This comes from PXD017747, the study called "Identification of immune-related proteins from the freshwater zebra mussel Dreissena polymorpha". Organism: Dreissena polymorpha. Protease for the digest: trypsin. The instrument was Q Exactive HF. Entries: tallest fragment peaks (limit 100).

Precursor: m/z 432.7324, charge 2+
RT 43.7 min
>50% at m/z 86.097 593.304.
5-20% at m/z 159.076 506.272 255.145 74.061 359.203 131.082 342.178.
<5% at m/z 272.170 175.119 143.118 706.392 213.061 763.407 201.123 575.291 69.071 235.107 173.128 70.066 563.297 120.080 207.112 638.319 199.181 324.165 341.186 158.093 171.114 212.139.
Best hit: TGISFSPR
Probability correct: 99%
Mods: none; Molecular formula: C38H61N11O12; Precursor error: +0.2 ppm; Matched intensity: 74%; Bonds covered: 6 of 7; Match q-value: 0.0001; Neutral mass: 863.450 Da; Residues whose order the peaks leave open: I3-S4
Peak assignments:
immonium P: 70.066
a1+: 74.061
immonium L/I: 86.097
immonium F: 120.080
a2+: 131.082
GI-CO internal: 143.118
y1-NH3+: 158.093
b2+: 159.076
GI internal: 171.114
IS-CO internal: 173.128
y1+: 175.119
IS internal: 201.123
SF-CO internal: 207.112
SF internal: 235.107
y2-NH3+: 255.145
y2+: 272.170
b4-H2O+: 341.186
y3-NH3+: 342.178
y3+: 359.203
y4+: 506.272
b6-H2O+: 575.291
y6+: 706.392
y7+: 763.407